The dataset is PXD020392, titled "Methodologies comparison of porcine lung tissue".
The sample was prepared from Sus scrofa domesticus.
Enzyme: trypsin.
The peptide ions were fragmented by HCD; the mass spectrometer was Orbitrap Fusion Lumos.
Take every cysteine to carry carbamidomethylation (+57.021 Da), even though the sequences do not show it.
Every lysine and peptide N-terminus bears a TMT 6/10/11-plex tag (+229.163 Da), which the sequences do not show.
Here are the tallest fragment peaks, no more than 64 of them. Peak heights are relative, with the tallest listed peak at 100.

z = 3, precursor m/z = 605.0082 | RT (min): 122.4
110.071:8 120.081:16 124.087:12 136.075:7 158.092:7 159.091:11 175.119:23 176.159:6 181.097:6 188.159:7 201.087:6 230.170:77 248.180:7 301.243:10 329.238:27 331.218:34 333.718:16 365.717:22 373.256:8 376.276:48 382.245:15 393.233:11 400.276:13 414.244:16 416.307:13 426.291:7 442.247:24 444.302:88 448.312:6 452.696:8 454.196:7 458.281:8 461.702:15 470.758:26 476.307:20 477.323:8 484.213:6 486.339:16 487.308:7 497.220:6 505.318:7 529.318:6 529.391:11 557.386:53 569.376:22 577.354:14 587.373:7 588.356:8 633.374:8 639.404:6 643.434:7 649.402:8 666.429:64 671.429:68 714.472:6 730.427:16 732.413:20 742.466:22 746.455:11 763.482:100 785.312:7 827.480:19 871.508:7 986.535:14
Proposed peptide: TLINAEDPPM(ox)IVVR [near certain, 99%]
Precursor mass error: +0.5 ppm
Backbone bonds with an ion: 12 of 13
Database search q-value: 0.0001
Measured neutral mass: 1812.003 Da
Residues the ladder does not order: none
Identified fragments: 158.092 = y1-NH3, 175.119 = y1, 230.170 = cleaved tag, 331.218 = b1, 333.718 = y6-CH4SO²⁺, 365.717 = y6²⁺, 373.256 = y3, 382.245 = y7-CH4SO²⁺, 414.244 = y7²⁺, 416.307 = a2, 426.291 = b2-H2O, 444.302 = b2, 486.339 = y4, 529.391 = a3, 557.386 = b3, 569.376 = y5-CH4SO, 633.374 = y5, 643.434 = a4, 666.429 = y6-CH4SO, 671.429 = b4, 714.472 = a5, 730.427 = y6, 742.466 = b5, 763.482 = y7-CH4SO, 827.480 = y7, 871.508 = b6, 986.535 = b7